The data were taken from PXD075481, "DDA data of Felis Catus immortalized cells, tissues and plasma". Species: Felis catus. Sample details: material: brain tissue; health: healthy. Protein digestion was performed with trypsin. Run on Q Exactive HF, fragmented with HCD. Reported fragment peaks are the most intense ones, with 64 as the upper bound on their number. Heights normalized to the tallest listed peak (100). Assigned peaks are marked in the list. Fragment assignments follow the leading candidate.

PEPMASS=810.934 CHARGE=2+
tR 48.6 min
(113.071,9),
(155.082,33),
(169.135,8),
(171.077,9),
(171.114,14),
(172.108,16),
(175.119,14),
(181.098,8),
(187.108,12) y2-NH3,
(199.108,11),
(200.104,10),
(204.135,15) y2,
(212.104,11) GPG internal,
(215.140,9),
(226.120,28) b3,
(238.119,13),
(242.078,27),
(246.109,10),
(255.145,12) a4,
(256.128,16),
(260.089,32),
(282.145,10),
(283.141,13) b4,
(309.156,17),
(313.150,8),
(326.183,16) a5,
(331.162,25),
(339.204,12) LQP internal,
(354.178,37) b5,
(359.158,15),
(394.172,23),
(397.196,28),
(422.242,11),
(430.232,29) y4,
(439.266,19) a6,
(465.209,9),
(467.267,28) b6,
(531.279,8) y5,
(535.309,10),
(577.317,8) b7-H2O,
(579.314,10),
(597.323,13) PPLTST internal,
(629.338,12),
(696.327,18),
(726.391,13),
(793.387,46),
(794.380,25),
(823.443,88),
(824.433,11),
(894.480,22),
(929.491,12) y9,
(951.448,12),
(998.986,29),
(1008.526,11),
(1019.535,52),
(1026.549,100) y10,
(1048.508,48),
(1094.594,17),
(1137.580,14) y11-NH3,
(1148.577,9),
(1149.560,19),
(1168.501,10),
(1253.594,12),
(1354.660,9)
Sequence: AGPGALQPPLTSTPEGK
Estimated confidence: 99%
Modified residues: none; Molecular formula: C71H117N19O24; Monoisotopic mass: 1619.8519 Da; Intensity explained: 31%; Bond coverage: 9 of 16; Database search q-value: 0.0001; Observed mass: 1619.853 Da; Residues whose order the peaks leave open: A1-P3, P9-S12, P14-E15, G16-K17
Likely also present: TGPSGQSLAPPPPPYR [z=2] - 175.119 [y1]; 256.128 [b3]; 629.338 [y5]; 726.391 [y6]; 823.443 [y7]; 894.480 [y8]; 1094.594 [y10]